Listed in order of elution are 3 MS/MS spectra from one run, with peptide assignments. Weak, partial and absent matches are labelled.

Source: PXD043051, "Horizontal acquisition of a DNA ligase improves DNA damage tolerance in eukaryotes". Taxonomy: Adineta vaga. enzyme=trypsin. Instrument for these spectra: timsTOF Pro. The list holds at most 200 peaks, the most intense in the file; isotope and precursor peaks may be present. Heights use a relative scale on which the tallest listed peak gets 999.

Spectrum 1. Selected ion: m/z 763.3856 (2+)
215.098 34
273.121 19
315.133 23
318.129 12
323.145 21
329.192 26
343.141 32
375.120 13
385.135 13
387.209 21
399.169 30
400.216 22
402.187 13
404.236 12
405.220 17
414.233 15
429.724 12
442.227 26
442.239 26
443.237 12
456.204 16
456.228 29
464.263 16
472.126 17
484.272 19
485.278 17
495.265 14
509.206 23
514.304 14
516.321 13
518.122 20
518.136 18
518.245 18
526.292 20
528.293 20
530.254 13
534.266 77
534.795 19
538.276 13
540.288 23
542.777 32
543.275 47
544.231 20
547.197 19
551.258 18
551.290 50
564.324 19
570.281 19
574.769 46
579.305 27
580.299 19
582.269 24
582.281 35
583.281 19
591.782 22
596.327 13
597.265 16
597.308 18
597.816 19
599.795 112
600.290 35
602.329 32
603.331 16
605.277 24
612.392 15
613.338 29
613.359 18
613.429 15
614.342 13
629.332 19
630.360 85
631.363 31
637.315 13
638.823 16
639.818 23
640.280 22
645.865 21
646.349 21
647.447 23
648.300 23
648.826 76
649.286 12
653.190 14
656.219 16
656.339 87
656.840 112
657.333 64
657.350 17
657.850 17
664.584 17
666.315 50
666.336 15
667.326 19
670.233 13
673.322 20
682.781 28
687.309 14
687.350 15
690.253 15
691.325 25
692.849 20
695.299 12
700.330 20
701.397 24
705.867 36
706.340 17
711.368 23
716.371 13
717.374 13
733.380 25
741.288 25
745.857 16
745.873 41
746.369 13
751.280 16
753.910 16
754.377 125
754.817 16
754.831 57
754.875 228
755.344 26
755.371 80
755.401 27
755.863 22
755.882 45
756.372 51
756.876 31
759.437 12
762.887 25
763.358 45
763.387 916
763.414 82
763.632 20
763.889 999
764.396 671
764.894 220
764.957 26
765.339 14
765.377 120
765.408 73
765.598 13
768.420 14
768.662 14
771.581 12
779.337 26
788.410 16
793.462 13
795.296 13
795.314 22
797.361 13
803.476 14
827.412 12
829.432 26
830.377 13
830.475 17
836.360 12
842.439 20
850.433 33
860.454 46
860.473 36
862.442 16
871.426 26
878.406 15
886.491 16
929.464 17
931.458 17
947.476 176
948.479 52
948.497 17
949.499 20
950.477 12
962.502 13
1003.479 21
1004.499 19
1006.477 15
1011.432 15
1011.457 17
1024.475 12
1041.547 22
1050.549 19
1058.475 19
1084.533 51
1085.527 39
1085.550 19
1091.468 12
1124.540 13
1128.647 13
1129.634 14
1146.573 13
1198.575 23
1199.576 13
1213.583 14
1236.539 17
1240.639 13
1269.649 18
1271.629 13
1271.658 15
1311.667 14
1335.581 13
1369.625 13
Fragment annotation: none made
Interpretation: unknown

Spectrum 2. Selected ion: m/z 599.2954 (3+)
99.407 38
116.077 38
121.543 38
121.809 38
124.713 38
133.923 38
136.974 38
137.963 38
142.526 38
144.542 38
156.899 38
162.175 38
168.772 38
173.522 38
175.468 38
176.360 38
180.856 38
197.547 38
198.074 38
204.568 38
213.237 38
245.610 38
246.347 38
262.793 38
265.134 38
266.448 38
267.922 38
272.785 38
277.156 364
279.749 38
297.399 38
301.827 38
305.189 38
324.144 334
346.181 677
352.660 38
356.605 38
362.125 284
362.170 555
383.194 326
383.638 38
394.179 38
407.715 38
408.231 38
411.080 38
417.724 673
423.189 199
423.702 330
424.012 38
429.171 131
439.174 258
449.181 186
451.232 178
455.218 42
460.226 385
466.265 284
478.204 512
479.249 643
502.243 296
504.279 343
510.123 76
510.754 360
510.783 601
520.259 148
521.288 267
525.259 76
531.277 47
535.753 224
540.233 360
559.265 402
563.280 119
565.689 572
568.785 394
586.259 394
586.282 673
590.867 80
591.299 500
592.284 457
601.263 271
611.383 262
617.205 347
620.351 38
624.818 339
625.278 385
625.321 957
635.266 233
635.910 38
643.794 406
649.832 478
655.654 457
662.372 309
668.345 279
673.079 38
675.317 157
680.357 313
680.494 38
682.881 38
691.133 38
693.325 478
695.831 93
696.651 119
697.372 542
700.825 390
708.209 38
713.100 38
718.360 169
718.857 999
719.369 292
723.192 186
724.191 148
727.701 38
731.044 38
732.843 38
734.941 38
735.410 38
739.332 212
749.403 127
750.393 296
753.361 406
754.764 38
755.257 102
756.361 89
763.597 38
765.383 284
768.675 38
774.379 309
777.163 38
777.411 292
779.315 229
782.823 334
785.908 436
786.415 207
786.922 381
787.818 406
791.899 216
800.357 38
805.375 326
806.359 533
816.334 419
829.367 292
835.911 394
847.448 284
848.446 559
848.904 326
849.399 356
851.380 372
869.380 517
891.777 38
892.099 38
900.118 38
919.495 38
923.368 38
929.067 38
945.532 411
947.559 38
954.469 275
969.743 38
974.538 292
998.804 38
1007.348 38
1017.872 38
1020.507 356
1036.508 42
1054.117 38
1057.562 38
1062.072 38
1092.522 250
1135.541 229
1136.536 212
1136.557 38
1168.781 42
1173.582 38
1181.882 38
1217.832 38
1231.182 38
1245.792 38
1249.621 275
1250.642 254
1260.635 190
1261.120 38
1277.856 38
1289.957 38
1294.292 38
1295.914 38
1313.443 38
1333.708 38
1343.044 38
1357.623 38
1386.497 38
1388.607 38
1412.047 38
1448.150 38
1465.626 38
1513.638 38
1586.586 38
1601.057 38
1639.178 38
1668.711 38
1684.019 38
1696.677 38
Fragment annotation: none made
Interpretation: not identified

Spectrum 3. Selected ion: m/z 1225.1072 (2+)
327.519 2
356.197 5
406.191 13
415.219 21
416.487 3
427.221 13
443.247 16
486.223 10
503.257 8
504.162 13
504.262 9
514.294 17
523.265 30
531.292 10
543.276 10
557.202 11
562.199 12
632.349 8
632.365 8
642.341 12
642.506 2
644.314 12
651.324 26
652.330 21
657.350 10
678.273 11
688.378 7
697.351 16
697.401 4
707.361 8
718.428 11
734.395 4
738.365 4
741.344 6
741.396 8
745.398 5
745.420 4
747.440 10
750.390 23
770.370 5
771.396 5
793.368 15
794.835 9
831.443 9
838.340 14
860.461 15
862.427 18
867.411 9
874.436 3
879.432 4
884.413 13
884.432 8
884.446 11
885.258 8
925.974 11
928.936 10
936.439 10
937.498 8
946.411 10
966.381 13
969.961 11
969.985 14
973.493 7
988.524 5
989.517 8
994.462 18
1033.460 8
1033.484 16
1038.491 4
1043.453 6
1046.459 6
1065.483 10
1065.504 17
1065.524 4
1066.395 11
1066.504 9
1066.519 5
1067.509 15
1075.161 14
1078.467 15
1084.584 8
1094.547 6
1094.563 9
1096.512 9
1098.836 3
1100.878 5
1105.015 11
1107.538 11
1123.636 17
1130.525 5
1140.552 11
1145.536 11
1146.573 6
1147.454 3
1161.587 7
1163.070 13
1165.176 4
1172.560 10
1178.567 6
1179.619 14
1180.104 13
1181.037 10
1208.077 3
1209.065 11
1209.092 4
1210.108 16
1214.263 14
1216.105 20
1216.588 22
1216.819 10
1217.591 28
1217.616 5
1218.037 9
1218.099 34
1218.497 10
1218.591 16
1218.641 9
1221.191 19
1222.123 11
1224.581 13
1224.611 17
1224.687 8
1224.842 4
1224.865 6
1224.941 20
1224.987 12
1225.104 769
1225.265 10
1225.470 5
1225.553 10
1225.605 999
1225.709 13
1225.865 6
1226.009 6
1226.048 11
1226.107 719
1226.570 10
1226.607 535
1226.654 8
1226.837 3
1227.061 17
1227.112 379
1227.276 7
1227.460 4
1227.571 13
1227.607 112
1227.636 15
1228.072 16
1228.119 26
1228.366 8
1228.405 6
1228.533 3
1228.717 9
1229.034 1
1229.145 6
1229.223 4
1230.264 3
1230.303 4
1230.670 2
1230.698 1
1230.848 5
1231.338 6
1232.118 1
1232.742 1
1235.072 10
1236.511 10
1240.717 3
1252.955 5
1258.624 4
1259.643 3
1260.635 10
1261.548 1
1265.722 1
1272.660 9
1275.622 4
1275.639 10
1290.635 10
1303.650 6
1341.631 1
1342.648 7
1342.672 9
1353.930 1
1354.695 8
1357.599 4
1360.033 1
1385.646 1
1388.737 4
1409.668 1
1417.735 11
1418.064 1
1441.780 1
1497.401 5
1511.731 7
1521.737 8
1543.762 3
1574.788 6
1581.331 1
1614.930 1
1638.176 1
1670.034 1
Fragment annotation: none made
Interpretation: no reliable match